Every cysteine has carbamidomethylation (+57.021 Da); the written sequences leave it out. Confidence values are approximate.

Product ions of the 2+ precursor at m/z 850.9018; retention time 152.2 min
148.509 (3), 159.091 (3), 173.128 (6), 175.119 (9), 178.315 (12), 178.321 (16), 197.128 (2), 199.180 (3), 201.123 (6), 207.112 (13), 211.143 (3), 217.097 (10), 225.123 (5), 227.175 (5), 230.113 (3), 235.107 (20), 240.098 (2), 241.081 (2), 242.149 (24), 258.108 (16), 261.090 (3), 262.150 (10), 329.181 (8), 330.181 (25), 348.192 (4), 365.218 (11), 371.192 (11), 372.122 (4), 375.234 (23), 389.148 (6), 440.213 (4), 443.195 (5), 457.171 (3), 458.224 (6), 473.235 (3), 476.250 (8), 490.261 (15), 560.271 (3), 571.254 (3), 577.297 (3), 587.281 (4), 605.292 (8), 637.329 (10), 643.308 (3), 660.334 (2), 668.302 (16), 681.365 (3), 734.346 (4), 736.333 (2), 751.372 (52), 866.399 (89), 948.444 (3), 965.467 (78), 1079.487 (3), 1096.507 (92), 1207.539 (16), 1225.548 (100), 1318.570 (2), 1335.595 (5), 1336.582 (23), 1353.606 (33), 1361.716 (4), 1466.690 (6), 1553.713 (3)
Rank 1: FSLQEMVDNFDLSR, probability 99%
PTMs: none; Formula: C74H113N19O25S; Precursor mass error: +0.9 ppm; Share of listed intensity explained: 88%; Cleavages seen: 13 of 13; Measured neutral mass: 1699.789 Da; Order not fixed by the main ion series: none
Peak identities: 1225.548: y10 | 1096.507: y9 | 866.399: y7 | 965.467: y8 | 751.372: y6 | 1353.606: y11 | 330.181: b3-H2O | 242.149: int LQ | 375.234: y3 | 1336.582: y11-NH3 | 235.107: b2 | 1207.539: y10-H2O | 668.302: y11-H2O²⁺ | 258.108: int QE | 490.261: y4 | 207.112: a2 | 371.192: int LQE | 262.150: y2 | 217.097: b2-H2O | 637.329: y5 | 175.119: y1 | 605.292: b5 | 329.181: int SLQ | 476.250: b4 | 173.128: int SL-CO | 1466.690: y12 | 389.148: int QEM | 201.123: int SL | 458.224: int SLQE | 1335.595: y11-H2O | 348.192: b3 | 587.281: b5-H2O | 734.346: y6-NH3 | 230.113: int QE-CO | 1553.713: y13 | 473.235: y4-NH3 | 948.444: y8-NH3 | 1079.487: y9-NH3 | 577.297: a5 | 261.090: int EM | 240.098: int QE-H2O | 736.333: b6

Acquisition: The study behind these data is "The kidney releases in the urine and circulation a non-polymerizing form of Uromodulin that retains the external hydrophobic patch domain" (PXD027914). Protease: trypsin. Frag. method: HCD.